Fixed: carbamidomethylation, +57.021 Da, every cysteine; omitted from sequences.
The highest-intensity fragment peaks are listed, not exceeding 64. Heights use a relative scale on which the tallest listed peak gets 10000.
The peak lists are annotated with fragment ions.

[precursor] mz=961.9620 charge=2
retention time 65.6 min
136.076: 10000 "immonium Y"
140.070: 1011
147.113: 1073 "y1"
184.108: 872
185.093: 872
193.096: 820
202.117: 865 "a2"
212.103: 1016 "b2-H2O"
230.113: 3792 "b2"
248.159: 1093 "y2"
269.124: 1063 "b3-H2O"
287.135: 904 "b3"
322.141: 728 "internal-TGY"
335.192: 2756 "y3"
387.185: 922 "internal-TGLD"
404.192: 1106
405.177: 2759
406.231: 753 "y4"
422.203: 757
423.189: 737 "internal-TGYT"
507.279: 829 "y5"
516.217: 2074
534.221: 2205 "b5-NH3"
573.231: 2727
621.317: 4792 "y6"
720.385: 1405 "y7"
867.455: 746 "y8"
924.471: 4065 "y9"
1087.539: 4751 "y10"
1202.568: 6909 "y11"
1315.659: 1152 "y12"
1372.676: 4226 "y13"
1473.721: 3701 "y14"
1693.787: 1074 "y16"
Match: QTGYTGLDYGFVNTASTK [99%]
PTMs: none
Formula: C85H127N21O30
Calculated mass: 1921.9058 Da
Precursor error: +1.9 ppm
Matched intensity: 83%
Bond coverage: 16 of 17
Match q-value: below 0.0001
Neutral mass: 1921.909 Da
Order not shown by the fragments: Q1-T2

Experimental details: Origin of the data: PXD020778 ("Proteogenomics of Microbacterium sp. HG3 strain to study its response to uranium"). Species of origin: Microbacterium sp. Proteins were cut into peptides with trypsin. Data acquired on Q Exactive HF.